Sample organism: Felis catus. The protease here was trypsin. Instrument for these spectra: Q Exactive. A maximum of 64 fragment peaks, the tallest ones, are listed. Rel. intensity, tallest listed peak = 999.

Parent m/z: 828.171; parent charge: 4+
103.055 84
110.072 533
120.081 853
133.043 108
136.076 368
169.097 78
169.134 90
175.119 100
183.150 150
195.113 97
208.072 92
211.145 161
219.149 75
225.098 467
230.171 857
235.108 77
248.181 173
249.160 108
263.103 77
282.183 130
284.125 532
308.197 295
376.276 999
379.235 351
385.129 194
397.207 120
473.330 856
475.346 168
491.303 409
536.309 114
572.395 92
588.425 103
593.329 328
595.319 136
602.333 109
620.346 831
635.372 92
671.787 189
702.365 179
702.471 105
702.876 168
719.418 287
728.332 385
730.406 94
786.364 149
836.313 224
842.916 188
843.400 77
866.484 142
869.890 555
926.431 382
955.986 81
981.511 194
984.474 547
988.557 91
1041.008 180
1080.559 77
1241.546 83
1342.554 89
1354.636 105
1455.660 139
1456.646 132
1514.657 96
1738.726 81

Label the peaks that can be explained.
376.276 y1 +K(+229.16); 491.303 y2 +D; 620.346 y3 +E; 719.418 y4 +V; 866.484 y5 +F; 981.511 y6 +D; 225.098 b2 +SH; 385.129 b3 +C(+57.02); 671.787 b11^2+; 1455.660 b12 +L; 728.332 b12^2+; 869.890 b15^2+ +PAD; 926.431 b16^2+ +L; 602.333 y3-18; 169.097 internal PA; 183.150 internal LP-28; 195.113 internal PP; 211.145 internal LP; 235.108 internal DF-28; 263.103 internal DF; 282.183 internal LPA; 284.125 internal PAD; 308.197 internal LPP; 379.235 internal PPLA; 397.207 internal LPAD; 593.329 internal PPLAVD; 110.072 Imm-H; 120.081 Imm-F; 133.043 Imm-C(cam); 230.171 tag ion

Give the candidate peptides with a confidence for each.
SHC(+57.02)ISEVERDELPADLPPLAVDFVEDK(+229.16)
ID confidence: 0.99

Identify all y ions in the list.
y1, y2, y3, y4, y5 and y6.

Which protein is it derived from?
Albumin (ALB, P49064), residues 311 to 337.

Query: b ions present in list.
b2, b3, b11, b12, b15 and b16.

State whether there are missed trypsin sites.
1 (after R9).